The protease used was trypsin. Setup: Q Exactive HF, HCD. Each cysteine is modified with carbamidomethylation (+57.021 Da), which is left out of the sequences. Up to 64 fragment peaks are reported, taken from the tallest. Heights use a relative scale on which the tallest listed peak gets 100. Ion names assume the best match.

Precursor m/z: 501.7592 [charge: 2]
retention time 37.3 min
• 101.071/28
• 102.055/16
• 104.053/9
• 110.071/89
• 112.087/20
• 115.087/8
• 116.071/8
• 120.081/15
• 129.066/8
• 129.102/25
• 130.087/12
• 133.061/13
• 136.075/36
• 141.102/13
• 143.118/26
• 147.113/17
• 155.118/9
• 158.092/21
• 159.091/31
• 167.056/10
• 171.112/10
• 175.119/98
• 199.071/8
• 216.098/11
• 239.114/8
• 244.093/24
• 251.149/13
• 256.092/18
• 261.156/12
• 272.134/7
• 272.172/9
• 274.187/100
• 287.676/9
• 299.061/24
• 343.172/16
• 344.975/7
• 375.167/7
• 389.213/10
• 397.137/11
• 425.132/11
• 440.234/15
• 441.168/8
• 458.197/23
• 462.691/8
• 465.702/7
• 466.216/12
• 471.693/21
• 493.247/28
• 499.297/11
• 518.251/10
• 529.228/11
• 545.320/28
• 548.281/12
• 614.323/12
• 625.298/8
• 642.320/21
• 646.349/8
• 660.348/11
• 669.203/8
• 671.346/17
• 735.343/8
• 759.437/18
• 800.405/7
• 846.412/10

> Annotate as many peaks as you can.
- 175.119: y1
- 545.320: y4
- 660.348: y5
- 846.412: y7
- 343.172: b3
- 458.197: b4
- 529.228: b5
- 642.320: b6
- 158.092: y1-NH3
- 441.168: b4-NH3
- 625.298: b6-NH3
- 614.323: a6
- 493.247: prec-NH3(2+)
- 112.087: imm. R-NH3
- 159.091: imm. W

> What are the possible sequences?
RADDALWR (confident, 99%)